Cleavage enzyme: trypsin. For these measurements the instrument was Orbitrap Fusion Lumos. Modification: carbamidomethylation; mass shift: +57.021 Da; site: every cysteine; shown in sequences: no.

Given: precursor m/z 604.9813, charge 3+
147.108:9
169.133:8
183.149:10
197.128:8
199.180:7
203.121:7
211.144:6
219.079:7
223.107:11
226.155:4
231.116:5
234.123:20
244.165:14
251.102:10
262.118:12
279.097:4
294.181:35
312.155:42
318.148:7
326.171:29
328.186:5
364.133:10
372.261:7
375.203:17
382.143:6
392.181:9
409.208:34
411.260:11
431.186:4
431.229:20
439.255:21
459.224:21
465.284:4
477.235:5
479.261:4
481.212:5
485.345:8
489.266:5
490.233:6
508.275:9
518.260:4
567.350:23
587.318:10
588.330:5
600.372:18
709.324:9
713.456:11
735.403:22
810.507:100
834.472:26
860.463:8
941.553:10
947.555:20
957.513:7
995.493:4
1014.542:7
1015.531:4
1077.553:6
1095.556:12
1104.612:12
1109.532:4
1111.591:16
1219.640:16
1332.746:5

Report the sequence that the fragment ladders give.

The precursor at m/z 604.9813, charge 3+, has a neutral mass of 1811.922 Da.

Beginning at water plus a proton (19.018), read the y ions from the C-terminus:
y2 244.165: +225.147 = possibly K + P (order not shown)
y3 372.261: +128.096 = K
y4 485.345: +113.084 = L/I
y5 600.372: +115.027 = D
y6 713.456: +113.084 = L/I
y7 810.507: +97.051 = P
y8 941.553: +131.046 = M
y9 1104.612: +163.059 = Y
y10 1219.640: +115.028 = D
Gap between the last y ion and the whole peptide (MH+): 593.29 = an unread stretch

In the b series, reading runs from the N-terminus and begins at a proton (1.007):
b2 251.102: +250.095 = possibly S + Y (order not shown)
b3 382.143: +131.041 = M
b4 481.212: +99.069 = V
b6 709.324: +228.112 = possibly D + L/I, or E + V, or M + P (order not shown)

b 481.212 plus y 1219.640 differs from the neutral mass plus two protons by 113.08 = L/I

Sequence with mass gaps: <250.095>MVLDYMPLDLK<225.147>. Leu and Ile weigh the same, so both are written L.

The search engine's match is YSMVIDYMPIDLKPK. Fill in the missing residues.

250.095 Da is YS, whose residues add up to 250.095.
225.147 Da is PK, whose residues add up to 225.148.
Peptide mass: 1811.920 Da (calculated).

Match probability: 99%
Fragment ions:
m/z 223.11: a2
m/z 226.16: y2-H2O
m/z 244.17: y2
m/z 251.10: b2
m/z 318.15: internal SMV
m/z 326.17: internal PID
m/z 328.19: internal VID
m/z 364.13: b3-H2O
m/z 372.26: y3
m/z 382.14: b3
m/z 392.18: internal IDY
m/z 431.23: internal SMVI
m/z 439.26: internal PIDL
m/z 459.22: internal MVID
m/z 481.21: b4
m/z 485.35: y4
m/z 567.35: internal PIDLK
m/z 600.37: y5
m/z 709.32: b6
m/z 713.46: y6
m/z 810.51: y7
m/z 941.55: y8
m/z 1104.61: y9
m/z 1219.64: y10
Probable co-eluting peptide: NFLVFVQDVK (2+), giving b2 262.12, b3 375.20, y4 489.27, y6 735.40, y7 834.47, y8 947.56